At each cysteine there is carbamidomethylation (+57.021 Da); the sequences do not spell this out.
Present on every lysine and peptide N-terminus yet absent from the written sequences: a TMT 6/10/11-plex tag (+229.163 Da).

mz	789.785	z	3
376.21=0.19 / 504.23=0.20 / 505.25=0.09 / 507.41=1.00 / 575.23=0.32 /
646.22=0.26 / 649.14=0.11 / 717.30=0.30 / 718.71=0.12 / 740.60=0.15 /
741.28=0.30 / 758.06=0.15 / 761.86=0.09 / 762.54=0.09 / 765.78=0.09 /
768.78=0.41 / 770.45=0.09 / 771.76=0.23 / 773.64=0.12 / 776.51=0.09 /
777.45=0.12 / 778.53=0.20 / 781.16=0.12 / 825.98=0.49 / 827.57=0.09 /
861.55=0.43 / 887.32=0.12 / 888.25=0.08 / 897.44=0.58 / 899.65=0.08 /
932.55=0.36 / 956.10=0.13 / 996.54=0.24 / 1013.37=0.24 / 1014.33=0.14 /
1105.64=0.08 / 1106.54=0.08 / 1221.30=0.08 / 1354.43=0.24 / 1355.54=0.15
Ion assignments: 376.21 [y1], 504.23 [y2], 575.23 [y3], 646.22 [y4], 717.30 [y5], 887.32 [y7], 1013.37 [b7], 507.41 [b7 2+], 649.14 [b10 2+], 741.28 [b12 2+], 825.98 [b14 2+], 861.55 [b15 2+], 897.44 [b16 2+], 932.55 [b17 2+], 996.54 [b18 2+], 888.25 [y7 iso1], 1014.33 [b7 iso1]
Best candidate: LRDGNLDPGELAVAAAAQK
Reliability: 0.90
PTMs: only the fixed ones; Chemical formula: C97[13C]8H177N27[15N]2O32; Calculated monoisotopic mass: 2366.3324 Da; Share of listed intensity explained: 63%; Bonds covered: 8 of 18; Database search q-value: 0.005; Taxon: Mus musculus; Precursor neutral mass: 2366.333 Da

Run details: The study's record names Homo sapiens and Mus musculus. Experimental condition: material: hippocampus; tmt channels: Ubqln2 knockout and wild type littermates mixed; method: TMT10-plex SPS-MS3, Orbitrap Fusion; fraction: 7. The peptides result from digestion with trypsin. Fragmentation = CID. Low-resolution MS/MS; allow 0.5 m/z on fragment masses.